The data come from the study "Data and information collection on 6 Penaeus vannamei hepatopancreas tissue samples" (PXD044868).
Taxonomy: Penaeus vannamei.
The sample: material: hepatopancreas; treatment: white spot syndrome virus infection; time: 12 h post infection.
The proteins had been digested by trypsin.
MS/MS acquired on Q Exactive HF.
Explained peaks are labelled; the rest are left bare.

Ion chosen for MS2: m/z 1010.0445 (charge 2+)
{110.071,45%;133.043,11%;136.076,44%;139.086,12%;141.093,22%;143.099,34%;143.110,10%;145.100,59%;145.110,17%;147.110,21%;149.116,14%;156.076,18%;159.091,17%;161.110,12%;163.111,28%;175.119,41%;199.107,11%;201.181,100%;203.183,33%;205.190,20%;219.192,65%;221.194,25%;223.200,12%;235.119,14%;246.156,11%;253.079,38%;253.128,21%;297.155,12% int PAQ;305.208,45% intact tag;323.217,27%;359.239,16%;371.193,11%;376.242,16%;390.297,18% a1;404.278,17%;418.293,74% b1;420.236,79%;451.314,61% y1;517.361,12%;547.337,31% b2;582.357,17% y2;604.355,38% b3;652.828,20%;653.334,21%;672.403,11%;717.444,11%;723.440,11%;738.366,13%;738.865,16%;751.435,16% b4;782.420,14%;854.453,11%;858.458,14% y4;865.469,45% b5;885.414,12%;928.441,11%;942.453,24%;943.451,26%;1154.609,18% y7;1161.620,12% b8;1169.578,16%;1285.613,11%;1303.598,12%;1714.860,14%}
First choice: (itraq8)-IEGFNPAQFEMK(itraq8)
Estimated confidence: 0.99
Modified residues: an iTRAQ 8-plex tag on the N-terminus and an iTRAQ 8-plex tag on K12 | Monoisotopic mass: 2018.0757 Da | Precursor mass error: -0.6 ppm | Intensity explained: 25%